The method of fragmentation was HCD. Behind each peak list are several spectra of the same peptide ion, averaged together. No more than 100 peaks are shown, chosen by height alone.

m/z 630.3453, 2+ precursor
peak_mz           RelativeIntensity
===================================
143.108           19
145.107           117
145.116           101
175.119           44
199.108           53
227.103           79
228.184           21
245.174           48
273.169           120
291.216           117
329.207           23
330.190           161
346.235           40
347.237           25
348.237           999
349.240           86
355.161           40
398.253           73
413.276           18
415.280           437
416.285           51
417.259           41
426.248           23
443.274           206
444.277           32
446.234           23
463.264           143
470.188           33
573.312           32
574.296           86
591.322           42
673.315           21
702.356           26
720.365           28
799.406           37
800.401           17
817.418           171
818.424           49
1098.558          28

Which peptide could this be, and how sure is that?
(+144.10)-QGLPEQN(+0.98)GK(+144.10), secure, 99%

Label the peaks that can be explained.
145.107 whole tag, 199.108 PE-CO internal, 227.103 PE internal, 245.174 a1, 273.169 b1, 291.216 y1, 330.190 b2, 348.237 y2, 349.240 y2 M+1, 355.161 PEQ internal, 415.280 a3, 416.285 a3 M+1, 426.248 b3-NH3, 443.274 b3, 444.277 b3 M+1, 446.234 y3-NH3, 463.264 y3, 470.188 PEQN(+0.98) internal, 573.312 y4-H2O, 574.296 y4-NH3, 591.322 y4, 702.356 y5-H2O, 720.365 y5, 799.406 y6-H2O, 800.401 y6-H2O M+1, 817.418 y6, 818.424 y6 M+1

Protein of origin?
Photosystem I reaction center subunit V, chloroplastic (PSAG, Q9S7N7), residues 94 to 102.

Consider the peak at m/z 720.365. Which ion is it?
At m/z 720.365 the ion is y5, which denotes the last 5 residues (EQNGK), charge 1+.